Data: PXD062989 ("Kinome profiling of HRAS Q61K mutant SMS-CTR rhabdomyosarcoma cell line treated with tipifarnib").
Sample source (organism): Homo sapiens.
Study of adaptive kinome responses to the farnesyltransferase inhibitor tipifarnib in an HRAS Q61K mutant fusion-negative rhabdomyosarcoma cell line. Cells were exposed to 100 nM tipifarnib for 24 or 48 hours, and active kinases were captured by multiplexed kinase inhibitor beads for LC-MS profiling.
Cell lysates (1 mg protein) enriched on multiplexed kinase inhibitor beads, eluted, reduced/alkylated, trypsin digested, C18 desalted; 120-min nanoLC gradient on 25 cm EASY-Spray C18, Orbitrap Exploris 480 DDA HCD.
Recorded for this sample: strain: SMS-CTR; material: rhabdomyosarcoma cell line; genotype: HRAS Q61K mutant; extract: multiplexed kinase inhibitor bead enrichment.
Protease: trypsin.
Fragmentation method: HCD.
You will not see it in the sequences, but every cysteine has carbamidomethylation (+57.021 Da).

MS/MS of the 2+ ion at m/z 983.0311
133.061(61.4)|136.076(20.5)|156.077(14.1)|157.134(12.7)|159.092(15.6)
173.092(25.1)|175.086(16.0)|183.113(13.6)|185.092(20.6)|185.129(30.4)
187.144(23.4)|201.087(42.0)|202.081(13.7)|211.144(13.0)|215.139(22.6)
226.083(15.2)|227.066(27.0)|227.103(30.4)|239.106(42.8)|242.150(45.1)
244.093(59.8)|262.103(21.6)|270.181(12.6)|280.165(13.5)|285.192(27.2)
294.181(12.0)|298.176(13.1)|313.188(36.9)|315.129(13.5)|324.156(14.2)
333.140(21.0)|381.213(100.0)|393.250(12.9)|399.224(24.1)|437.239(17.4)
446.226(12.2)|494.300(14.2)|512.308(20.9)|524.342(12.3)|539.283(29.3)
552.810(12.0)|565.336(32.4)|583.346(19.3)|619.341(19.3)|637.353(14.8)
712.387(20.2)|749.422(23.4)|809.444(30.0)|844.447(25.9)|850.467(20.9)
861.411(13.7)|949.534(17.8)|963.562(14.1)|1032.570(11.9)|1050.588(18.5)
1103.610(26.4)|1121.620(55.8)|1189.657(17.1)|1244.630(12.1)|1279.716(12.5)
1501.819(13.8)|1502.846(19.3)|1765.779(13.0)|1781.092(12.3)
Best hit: IAGAPEPLTVTAPSLTIAEN [very strong]
Mods: none
Monoisotopic mass: 1964.0466 Da
Precursor error: +0.5 ppm
Bonds covered: 13 of 19
Source protein: Focal adhesion kinase 1 (PTK2, Q05397)
Position in protein: 320-339
Measured neutral mass: 1964.048 Da
Cleavage: one end was not made by the enzyme
Residues the ladder does not order: I1-A2, P5-E6, P7-L8, P13-T16
Fragment ions:
y1: 133.061
a2: 157.134
b2: 185.129
b3: 242.150
y2-H2O: 244.093
y2: 262.103
int PSL-H2O: 280.165
a4: 285.192
int PSL: 298.176
b4: 313.188
y3-H2O: 315.129
int PEP: 324.156
y3: 333.140
int PSLT: 399.224
int PEPL: 437.239
y4: 446.226
int PLTVT: 512.308
b6: 539.283
int PLTVTA: 583.346
int PEPLTV: 637.353
b8: 749.422
y8: 844.447
b9: 850.467
b10: 949.534
b11-H2O: 1032.570
b11: 1050.588
b12-H2O: 1103.610
b12: 1121.620
b16-H2O: 1501.819